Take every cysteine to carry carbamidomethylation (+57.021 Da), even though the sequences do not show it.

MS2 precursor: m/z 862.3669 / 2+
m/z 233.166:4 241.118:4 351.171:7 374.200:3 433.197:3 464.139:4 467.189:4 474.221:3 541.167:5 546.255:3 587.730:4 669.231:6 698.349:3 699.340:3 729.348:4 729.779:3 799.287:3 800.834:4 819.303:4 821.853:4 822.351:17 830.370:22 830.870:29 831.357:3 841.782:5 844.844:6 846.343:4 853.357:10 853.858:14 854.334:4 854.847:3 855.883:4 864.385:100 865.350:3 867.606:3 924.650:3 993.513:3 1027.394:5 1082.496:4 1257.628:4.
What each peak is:
y3: 351.171
y6: 698.349
b5: 669.231
precursor-CH4SO++: 830.370
precursor-H2O++: 853.357
precursor-NH3++: 853.858
precursor-CH4SO++ 13C: 830.870
Likeliest peptide: CQDHQELDFISGM(+15.99)K
Confidence: unlikely, 35%
Next best: anything else (likely, 65%)

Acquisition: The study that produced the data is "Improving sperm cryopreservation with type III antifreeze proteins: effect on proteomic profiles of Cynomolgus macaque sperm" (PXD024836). Conditions of this sample: organism: Macaca fascicularis; material: sperm. The protease used was trypsin. Mass spectrometer used: timsTOF Pro.